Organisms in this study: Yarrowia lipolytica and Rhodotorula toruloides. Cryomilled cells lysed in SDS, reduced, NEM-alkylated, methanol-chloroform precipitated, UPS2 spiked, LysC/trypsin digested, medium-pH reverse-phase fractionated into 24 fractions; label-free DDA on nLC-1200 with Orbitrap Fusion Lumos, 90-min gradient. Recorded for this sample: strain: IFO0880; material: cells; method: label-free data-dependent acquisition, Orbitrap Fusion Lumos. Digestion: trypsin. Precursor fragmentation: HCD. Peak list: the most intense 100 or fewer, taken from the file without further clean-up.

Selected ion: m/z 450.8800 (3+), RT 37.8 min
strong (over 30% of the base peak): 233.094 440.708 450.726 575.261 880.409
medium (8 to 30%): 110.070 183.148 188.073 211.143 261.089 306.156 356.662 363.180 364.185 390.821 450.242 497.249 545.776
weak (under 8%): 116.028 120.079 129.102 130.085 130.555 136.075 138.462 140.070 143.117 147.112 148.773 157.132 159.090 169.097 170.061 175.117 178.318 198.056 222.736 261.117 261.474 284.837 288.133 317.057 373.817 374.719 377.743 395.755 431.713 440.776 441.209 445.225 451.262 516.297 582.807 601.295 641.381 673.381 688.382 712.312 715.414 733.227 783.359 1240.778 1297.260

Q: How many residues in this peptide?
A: It has 12 residues.

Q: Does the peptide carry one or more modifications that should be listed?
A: Yes. On the peptide: deamidation on N9.

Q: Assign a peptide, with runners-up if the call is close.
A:
* MEPLPAHPN[+0.9840]GMR | firm

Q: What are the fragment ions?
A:
mz,ion
110.070,imm(H)
169.097,int PA
175.117,y1
183.148,int PL-CO
211.143,int PL
233.094,a2
261.089,b2
288.133,y5^2+
306.156,y2
356.662,y6^2+
363.180,y3
364.185,y10^3+
440.708,y8^2+
441.209,y8^2+ 13C
497.249,y9^2+
545.776,y10^2+
575.261,y5
601.295,y11-H2O^2+
712.312,y6
783.359,y7
880.409,y8